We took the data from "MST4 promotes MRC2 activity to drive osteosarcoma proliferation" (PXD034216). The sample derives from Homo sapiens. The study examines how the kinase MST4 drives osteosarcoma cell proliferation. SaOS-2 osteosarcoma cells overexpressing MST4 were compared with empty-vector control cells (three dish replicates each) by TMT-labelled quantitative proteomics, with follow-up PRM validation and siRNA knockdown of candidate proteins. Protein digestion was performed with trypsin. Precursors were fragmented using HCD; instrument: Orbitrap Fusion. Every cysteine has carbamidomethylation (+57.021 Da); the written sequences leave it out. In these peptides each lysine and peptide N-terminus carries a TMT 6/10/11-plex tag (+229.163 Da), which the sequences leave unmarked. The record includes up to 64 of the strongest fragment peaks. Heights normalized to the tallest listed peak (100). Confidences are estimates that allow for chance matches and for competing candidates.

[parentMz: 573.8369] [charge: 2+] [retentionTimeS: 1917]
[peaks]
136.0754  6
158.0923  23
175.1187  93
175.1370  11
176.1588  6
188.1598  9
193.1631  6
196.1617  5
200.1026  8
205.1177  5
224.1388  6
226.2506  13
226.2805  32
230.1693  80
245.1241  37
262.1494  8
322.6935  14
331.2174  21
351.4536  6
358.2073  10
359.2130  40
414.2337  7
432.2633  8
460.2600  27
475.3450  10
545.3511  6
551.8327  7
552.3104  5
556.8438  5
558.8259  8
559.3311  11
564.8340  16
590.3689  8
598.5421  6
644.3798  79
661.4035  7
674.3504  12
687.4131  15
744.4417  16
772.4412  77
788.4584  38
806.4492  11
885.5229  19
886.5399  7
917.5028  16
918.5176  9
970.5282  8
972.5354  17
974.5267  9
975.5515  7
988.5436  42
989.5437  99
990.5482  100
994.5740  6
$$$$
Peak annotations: y1 = 175.1187, y2 = 262.1494, y6 = 687.4131, y7 = 788.4584, b1 = 359.2130, b2 = 460.2600, b4 = 644.3798, b5 = 772.4412, b6 = 885.5229, y1-NH3 = 158.0923, y2-NH3 = 245.1241, y3-NH3 = 358.2073, a1 = 331.2174, a2 = 432.2633, a3 = 545.3511, a5 = 744.4417, prec-H2O^2 = 564.8340, int AQ = 200.1026, int TLAQ = 414.2337, tag ion = 230.1693
Suggested sequence: ETLAQLSR (prob. 0.98)
Formula: C46[13C]4H88N13[15N]O16; Theoretical neutral mass: 1145.6607 Da; Bond coverage: 6 of 7; Protein: Protein ECT2 (ECT2, Q9H8V3); Species: Homo sapiens; Observed mass: 1145.659 Da; Order taken from the database: L3-A4